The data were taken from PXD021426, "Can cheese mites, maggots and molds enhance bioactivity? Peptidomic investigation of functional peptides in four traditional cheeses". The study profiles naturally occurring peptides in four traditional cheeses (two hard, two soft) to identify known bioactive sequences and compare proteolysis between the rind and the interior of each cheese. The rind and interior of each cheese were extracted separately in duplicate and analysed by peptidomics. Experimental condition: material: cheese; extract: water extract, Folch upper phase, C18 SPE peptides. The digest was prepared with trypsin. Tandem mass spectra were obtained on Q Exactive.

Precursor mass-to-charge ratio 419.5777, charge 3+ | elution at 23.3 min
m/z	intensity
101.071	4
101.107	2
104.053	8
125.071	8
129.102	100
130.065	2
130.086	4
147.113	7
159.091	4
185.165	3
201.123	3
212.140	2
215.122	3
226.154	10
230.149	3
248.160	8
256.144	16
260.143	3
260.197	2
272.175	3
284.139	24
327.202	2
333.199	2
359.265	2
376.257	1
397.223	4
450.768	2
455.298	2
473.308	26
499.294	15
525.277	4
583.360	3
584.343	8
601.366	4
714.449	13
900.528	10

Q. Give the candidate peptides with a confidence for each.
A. MKPWIQPKTK
Estimated confidence: 99%
Could also be: none

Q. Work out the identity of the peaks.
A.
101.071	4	immonium Q
101.107	2	immonium K
104.053	8	immonium M
125.071	8	n/a
129.102	100	y1-H2O
130.065	2	n/a
130.086	4	y1-NH3
147.113	7	y1
159.091	4	immonium W
185.165	3	n/a
201.123	3	n/a
212.140	2	n/a
215.122	3	n/a
226.154	10	n/a
230.149	3	y2-H2O
248.160	8	y2
256.144	16	n/a
260.143	3	b2
260.197	2	n/a
272.175	3	n/a
284.139	24	n/a
327.202	2	int. PKT
333.199	2	y8+++
359.265	2	n/a
376.257	1	y3
397.223	4	int. PWI
450.768	2	y7++
455.298	2	y4-H2O
473.308	26	y4
499.294	15	y8++
525.277	4	n/a
583.360	3	y5-H2O
584.343	8	y5-NH3
601.366	4	y5
714.449	13	y6
900.528	10	y7